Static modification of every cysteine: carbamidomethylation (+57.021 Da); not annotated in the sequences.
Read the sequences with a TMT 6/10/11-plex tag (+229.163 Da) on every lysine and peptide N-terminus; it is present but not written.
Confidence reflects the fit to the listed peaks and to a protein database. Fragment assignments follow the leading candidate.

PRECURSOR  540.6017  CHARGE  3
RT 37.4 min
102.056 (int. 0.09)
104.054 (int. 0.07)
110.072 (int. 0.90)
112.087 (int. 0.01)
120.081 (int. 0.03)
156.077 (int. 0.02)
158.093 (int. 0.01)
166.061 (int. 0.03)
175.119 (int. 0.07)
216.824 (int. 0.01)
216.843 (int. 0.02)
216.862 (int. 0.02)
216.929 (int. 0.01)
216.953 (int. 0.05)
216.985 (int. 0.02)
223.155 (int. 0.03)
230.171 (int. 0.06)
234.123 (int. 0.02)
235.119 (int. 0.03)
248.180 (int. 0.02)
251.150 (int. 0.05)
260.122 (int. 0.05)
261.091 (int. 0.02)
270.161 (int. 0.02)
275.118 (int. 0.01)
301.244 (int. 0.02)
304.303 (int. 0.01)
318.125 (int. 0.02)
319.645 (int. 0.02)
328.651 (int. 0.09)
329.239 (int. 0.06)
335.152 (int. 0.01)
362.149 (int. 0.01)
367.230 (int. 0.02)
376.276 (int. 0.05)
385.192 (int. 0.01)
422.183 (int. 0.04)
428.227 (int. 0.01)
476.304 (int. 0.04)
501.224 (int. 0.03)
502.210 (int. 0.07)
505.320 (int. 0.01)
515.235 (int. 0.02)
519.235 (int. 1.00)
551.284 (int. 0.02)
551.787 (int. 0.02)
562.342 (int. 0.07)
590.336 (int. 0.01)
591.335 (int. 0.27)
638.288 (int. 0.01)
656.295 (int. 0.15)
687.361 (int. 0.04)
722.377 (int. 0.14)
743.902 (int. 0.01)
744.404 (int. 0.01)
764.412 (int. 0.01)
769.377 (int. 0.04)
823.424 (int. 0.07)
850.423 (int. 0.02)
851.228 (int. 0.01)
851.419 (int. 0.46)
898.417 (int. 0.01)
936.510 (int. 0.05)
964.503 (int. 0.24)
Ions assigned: E immonium 102.056; M immonium 104.054; H immonium 110.072; R-NH3 immonium 112.087; F immonium 120.081; y1-NH3 158.093; y1 175.119; internal-LH-CO 223.155; cleaved tag 230.171; internal-HP 235.119; internal-LH 251.150; y4++ 260.122; internal-ME 261.091; a1 301.244; y2-NH3 318.125; y5-H2O++ 319.645; y5++ 328.651; b1 329.239; y2 335.152; y6++ 385.192; y3 422.183; b2 476.304; y4-H2O 501.224; y4-NH3 502.210; y8++ 515.235; y4 519.235; b7++ 551.284; b7++ 13C 551.787; b3 591.335; y5-H2O 638.288; y5 656.295; b4 722.377; y6 769.377; a5 823.424; b5 851.419; y7 898.417; a6 936.510; b6 964.503
Hits:
1. VFDMELHPSCR 99%
PTMs: only the fixed ones
Calculated mass: 1618.7799 Da
Precursor mass error: +2.1 ppm
Share of listed intensity explained: 88%
Bond coverage: 10 of 10
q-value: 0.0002
From protein: Procollagen C-endopeptidase enhancer 1 (Pcolce, O08628)
Organism: Rattus norvegicus
Order taken from the database: none

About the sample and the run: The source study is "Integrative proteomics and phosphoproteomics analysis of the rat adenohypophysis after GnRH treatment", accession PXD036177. The sample was taken from Rattus norvegicus. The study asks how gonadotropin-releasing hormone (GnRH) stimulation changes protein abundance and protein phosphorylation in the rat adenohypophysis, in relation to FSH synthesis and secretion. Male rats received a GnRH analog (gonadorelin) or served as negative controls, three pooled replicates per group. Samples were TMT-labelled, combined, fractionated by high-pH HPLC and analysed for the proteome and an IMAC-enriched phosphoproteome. Sample details: material: adenohypophysis; multiplexed conditions: negative control and GnRH (gonadorelin) treated. The protein sample was treated with trypsin for digestion. Mass spectrometer Q Exactive HF, fragmentation HCD.